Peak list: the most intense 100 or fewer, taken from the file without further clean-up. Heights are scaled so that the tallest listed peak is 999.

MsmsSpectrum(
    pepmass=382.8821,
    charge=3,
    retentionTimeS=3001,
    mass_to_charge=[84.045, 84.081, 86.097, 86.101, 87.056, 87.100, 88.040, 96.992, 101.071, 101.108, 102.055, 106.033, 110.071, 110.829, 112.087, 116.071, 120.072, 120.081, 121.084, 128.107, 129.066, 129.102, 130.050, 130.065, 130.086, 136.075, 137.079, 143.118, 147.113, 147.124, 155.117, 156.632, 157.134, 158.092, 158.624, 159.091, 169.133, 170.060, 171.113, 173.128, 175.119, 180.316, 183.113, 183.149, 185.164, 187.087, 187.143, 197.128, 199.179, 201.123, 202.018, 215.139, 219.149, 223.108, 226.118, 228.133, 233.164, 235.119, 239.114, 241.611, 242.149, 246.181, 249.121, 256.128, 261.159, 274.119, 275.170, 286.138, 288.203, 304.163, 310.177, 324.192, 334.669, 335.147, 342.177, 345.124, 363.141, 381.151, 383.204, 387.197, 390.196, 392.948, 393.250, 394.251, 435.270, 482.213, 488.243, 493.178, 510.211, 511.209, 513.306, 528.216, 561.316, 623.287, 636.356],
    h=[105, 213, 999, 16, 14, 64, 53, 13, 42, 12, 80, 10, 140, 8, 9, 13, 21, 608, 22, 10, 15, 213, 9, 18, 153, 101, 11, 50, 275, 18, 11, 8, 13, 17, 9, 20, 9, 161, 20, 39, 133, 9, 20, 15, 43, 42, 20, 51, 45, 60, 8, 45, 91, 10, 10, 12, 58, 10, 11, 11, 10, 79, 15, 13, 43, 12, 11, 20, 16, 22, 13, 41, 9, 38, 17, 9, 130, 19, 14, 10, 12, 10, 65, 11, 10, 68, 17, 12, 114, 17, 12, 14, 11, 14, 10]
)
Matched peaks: 147.113 -> y1+, 246.181 -> y2+, 393.250 -> y3+, 197.128 -> y3++, 381.151 -> b3+, 528.216 -> b4+, 129.102 -> y1-H2O+, 130.086 -> y1-NH3+, 363.141 -> b3-H2O+, 510.211 -> b4-H2O+, 623.287 -> b5-H2O+, 102.055 -> a1+, 233.164 -> int FL-CO, 261.159 -> int FL, 84.045 -> Imm-E-H2O, 84.081 -> Imm-K-NH3, 86.097 -> Imm-L/I, 87.056 -> Imm-N, 101.108 -> Imm-K, 110.071 -> Imm-H, 120.081 -> Imm-F, 87.100 -> Imm-L/I M+1, 121.084 -> Imm-F M+1, 394.251 -> y3+ M+1
Rank 1: ENHFLIFVK (95%)
PTMs: none
Theoretical neutral mass: 1145.6233 Da
Precursor error: +1.0 ppm
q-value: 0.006
Protein's organism: Homo sapiens
Residues the ladder does not order: E1-H3

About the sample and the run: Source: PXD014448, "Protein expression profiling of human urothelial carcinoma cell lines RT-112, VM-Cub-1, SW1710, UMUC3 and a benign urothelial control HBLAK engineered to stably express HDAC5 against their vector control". The analysed material came from Homo sapiens. Recorded for this sample: strain: SW1710; material: cultured cells; genotype: empty vector control; health: urothelial carcinoma; medium: DMEM GlutaMAX with 10% fetal calf serum. The digest was prepared with trypsin. Measured on Q Exactive (HCD).